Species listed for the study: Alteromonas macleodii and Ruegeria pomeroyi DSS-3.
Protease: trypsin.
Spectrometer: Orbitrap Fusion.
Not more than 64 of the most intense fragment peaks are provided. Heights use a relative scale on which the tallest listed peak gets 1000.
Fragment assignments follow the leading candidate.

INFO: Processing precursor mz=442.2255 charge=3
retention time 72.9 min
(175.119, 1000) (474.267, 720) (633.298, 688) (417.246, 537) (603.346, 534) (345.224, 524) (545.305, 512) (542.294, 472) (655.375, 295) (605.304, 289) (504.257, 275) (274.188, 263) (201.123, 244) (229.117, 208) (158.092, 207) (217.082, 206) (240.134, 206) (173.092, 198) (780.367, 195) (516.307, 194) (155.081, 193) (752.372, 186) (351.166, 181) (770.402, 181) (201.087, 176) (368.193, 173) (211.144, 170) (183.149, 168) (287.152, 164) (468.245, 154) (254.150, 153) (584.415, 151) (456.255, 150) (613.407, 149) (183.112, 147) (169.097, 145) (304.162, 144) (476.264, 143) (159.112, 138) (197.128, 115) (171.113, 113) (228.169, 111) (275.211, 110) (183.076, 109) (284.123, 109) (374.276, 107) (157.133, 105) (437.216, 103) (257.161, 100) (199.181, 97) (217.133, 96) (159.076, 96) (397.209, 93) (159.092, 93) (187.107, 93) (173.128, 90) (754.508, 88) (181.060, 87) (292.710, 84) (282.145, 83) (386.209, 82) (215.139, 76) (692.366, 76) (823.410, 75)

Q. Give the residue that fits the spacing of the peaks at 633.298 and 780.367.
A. The match is phenylalanine (F): gap 147.069, residue mass 147.068.

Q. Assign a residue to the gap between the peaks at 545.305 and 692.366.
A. The residue mass of phenylalanine (F) is 147.068, which matches the gap of 147.061.

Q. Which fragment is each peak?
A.
158.092: y1-NH3
175.119: y1
257.161: y2-NH3
274.188: y2
287.152: b2-NH3
345.224: y3
456.255: y4-H2O
474.267: y4
476.264: a4
504.257: b4
545.305: y5
605.304: a5
633.298: b5
692.366: y6
752.372: a6
780.367: b6

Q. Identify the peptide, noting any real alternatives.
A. FRAEEFAEAVR
Reliability: 99%

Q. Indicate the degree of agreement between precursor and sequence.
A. Calc. m/z 442.2263, error -1.9 ppm.

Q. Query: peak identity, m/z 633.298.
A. At m/z 633.298 the ion is b5, which denotes the first 5 residues (FRAEE), charge 1+.